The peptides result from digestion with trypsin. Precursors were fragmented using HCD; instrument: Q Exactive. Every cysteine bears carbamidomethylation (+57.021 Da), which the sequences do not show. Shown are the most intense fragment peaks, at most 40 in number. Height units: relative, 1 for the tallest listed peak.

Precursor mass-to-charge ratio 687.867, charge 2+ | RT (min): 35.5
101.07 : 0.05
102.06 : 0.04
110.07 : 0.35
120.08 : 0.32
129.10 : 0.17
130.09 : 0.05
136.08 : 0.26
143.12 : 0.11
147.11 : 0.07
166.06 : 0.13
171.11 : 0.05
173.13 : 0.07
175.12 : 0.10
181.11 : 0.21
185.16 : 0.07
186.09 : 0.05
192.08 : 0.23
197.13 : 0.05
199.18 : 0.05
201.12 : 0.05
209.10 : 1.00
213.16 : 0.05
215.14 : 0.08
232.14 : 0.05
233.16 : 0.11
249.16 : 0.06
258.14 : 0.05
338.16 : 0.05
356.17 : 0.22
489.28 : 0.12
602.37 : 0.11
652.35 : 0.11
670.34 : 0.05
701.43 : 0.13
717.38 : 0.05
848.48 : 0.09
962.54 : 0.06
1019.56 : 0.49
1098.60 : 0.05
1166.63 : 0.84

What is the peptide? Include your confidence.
{"AHFGNFVLGTVGR": "99%"}

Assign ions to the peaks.
110.07 (H immonium) | 120.08 (F immonium) | 143.12 (internal-LG-CO) | 171.11 (internal-LG) | 173.13 (internal-TV-CO) | 175.12 (y1) | 181.11 (a2) | 185.16 (internal-VL-CO) | 201.12 (internal-TV) | 209.10 (b2) | 213.16 (internal-VL) | 232.14 (y2) | 258.14 (internal-GTV) | 338.16 (b3-H2O) | 356.17 (b3) | 489.28 (y5) | 602.37 (y6) | 652.35 (y12++) | 701.43 (y7) | 962.54 (y9) | 1019.56 (y10) | 1166.63 (y11)

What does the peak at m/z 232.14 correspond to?
That peak, m/z 232.14, is y2: the last 2 residues (GR), charge 1+.